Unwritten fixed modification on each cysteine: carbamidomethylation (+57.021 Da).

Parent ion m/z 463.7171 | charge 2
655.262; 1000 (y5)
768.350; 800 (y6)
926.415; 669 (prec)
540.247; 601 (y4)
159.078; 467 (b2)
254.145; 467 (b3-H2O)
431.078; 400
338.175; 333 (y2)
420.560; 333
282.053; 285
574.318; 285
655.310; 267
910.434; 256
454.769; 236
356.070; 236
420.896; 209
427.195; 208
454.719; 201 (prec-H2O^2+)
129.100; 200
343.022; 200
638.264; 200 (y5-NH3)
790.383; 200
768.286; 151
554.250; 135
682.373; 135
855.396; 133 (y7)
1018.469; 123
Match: ASLDSDYR - almost certain
Mass error: +6.0 ppm
Backbone bonds with an ion: 5 of 7
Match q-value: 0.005
Measured neutral mass: 925.420 Da
Order taken from the database: S5-D6, Y7-R8

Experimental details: The sample is from Opisthorchis viverrini. The sample: material: 120k extracellular vesicles from adult worm excretory/secretory products; medium: RPMI 1640 with 1% glucose; extract: intravesicular cargo proteins (sonication release); fraction: gel slice 3. The proteins underwent trypsin digestion. The instrument in this experiment was TripleTOF 6600.